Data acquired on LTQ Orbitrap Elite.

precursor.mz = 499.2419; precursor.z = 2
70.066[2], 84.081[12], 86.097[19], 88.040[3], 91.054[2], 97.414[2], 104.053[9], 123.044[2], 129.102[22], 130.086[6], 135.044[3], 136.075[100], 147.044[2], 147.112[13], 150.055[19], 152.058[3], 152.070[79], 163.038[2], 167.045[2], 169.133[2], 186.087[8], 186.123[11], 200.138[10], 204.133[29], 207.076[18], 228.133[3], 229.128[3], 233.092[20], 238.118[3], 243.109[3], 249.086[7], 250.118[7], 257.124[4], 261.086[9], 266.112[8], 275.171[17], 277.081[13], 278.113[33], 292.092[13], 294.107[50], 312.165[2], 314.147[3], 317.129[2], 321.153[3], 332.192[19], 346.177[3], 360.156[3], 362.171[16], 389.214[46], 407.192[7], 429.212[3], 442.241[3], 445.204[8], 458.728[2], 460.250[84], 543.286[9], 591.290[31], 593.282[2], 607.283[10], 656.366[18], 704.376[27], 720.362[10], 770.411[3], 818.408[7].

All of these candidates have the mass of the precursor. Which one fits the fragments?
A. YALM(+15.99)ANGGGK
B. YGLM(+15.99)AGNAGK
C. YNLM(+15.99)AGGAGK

Answer: C
Matched fragment ions of the b and y series: 2 for A, 4 for B and 9 for C.

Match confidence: 0.99
Peak identities:
147.112 y1
204.133 y2
275.171 y3
332.192 y4
389.214 y5
460.250 y6
607.283 y7
720.362 y8
278.113 b2
129.102 y1-18
130.086 y1-17
186.123 y2-18
543.286 y7-64
656.366 y8-64
770.411 y9-64
261.086 b2-17
250.118 a2
186.087 internal-AGG
200.138 internal-NL-28
228.133 internal-NL
243.109 internal-GGAG
257.124 internal-AGGA
84.081 Imm-K-17
86.097 Imm-L/I
104.053 Imm-M
136.075 Imm-Y